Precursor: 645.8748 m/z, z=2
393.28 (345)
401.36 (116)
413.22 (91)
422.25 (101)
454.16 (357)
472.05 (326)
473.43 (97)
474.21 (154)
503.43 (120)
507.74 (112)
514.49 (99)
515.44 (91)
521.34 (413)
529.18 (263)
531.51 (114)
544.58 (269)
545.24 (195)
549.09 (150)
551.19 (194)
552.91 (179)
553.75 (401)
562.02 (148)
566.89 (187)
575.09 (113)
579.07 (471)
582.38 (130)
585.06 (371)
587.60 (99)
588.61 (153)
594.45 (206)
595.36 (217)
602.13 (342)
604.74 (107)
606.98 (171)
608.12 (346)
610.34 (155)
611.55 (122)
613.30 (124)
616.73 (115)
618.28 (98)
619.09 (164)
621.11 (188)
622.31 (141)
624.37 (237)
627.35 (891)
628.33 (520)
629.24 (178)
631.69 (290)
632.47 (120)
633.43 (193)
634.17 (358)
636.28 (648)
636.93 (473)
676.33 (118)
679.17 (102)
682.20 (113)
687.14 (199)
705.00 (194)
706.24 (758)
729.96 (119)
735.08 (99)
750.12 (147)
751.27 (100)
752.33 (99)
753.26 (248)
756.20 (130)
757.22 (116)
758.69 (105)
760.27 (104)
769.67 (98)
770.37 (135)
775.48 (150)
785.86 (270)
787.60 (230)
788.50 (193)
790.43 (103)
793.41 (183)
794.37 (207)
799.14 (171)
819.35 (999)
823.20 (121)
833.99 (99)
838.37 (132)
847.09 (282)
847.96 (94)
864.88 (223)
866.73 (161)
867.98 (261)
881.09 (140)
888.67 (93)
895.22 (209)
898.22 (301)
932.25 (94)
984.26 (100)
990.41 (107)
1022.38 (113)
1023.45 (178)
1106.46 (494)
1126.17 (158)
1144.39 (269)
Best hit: AISSLLNAQFVK
Conf.: 99%
Molecular formula: C59H99N15O17 | Theoretical neutral mass: 1289.7343 Da | Precursor error: +0.5 ppm | Precursor neutral mass: 1289.735 Da
Ions assigned: 393.28 = y3, 521.34 = y4, 706.24 = y6, 819.35 = y7, 1106.46 = y10, 553.75 = y10++, 472.05 = b5, 585.06 = b6, 770.37 = b8, 898.22 = b9, 1144.39 = b11, 454.16 = b5-H2O, 682.20 = b7-NH3, 753.26 = b8-NH3, 636.93 = prec-H2O++

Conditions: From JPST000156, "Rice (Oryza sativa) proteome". Sample: Oryza sativa. Recorded for this sample: material: undifferentiated cultured cells; extract: tryptic digest. Proteins were cut into peptides with trypsin. Tandem mass spectra were obtained on LTQ Orbitrap. Fragments were measured at unit resolution, so match them within 0.5 m/z.